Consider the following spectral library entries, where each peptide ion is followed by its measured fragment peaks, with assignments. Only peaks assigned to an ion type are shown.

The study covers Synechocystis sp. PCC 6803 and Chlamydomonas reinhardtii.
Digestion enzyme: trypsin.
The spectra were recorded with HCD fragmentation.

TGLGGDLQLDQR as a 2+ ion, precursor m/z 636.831
159.076: 20% = b2
175.119: 5% = y1
272.161: 6% = b3
303.176: 40% = y2
368.191: 6% = b5-H2O
418.202: 7% = y3
531.288: 13% = y4
659.347: 17% = y5
772.428: 20% = y6
887.461: 11% = y7
944.473: 26% = y8
1001.496: 100% = y9
Confidence in the match: 99%

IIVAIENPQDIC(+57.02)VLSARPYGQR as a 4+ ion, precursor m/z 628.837
175.119: 21% = y1
199.180: 69% = a2
227.175: 63% = b2
284.197: 30% = internal IVA
326.242: 22% = b3
397.278: 24% = b4
454.226: 22% = internal IENP
523.258: 21% = y4
524.285: 26% = y9++
587.299: 31% = y15+++
587.638: 45% = y15+++ isotope
639.405: 20% = b6
653.835: 85% = y11++
710.379: 45% = y12++
710.880: 48% = y12++ isotope
767.887: 82% = y13++
768.393: 100% = y13++ isotope
831.918: 40% = y14++
880.445: 91% = y15++
1001.989: 20% = y17++
Confidence in the match: 99%